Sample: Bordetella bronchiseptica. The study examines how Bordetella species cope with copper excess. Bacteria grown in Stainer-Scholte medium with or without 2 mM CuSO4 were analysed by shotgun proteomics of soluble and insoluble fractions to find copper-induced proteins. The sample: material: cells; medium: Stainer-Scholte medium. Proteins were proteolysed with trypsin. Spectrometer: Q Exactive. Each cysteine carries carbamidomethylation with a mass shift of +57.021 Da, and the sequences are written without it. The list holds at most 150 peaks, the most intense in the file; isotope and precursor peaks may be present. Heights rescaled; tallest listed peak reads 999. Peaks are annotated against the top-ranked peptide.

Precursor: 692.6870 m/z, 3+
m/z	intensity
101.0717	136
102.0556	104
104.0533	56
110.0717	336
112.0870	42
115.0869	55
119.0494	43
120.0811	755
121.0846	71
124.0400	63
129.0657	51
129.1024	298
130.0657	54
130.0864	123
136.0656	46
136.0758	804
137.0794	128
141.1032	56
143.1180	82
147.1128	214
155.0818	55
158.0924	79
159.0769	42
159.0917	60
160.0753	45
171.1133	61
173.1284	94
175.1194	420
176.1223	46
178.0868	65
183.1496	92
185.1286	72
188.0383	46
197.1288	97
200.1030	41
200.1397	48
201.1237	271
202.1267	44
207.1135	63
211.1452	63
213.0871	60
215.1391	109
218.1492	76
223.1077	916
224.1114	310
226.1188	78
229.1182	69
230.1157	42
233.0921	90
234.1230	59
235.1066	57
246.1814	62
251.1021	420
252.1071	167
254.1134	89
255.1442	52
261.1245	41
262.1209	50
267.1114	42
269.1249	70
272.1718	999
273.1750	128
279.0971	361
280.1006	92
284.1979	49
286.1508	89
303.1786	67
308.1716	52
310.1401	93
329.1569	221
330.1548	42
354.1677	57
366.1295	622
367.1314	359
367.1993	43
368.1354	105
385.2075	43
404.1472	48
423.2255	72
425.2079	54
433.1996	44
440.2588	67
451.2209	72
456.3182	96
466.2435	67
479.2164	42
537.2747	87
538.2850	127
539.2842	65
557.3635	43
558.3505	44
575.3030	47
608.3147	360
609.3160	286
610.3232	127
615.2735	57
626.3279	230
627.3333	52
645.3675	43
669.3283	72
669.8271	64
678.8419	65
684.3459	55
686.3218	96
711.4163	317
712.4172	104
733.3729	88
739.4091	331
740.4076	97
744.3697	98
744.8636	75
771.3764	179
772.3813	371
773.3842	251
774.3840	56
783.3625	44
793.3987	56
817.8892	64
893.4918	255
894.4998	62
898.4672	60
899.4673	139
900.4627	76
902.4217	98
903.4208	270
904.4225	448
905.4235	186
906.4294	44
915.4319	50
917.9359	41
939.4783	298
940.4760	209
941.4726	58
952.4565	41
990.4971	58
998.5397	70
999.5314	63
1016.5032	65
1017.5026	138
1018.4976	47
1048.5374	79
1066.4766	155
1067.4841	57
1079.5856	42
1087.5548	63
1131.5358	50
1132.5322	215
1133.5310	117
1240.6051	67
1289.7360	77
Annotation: y1 +R at 175.1194 | y2 +P at 272.1718 | y5 +NND at 615.2735 | y6 +A at 686.3218 | y8 +TQ at 915.4319 | y11 +PDL at 1240.6051 | y12^2 +P at 669.3283 | b3 +RGD at 329.1569 | b6 +PLS at 626.3279 | b7 +I at 739.4091 | b10 +PPD at 1048.5374 | y1-NH3 at 158.0924 | y2-NH3 at 255.1442 | b6-H2O at 608.3147 | a7 at 711.4163 | int(PPD) at 310.1401 | int(IPPD) at 423.2255 | immonium Q at 101.0717 | immonium R-NH3 at 112.0870 | y1+i at 176.1223 | y2+i at 273.1750 | b6-H2O+i at 609.3160 | b6-H2O+2i at 610.3232 | b6+i at 627.3333 | y12^2+i at 669.8271 | a7+i at 712.4172 | b7+i at 740.4076
Best match: RGDPLSIPPDLTQANNDPR
Match confidence: 99%
Elemental formula: C87H142N28O31; Calculated monoisotopic mass: 2075.0396 Da; Matched intensity: 23%; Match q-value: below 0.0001; Source protein: NlpB/DapX lipoprotein domain protein (L490_1485, A0ABR4RCK1); Organism: Bordetella bronchiseptica; Measured neutral mass: 2075.039 Da; Order taken from the database: R1-D3, P4-S6, P9-D10, T12-Q13, N15-D17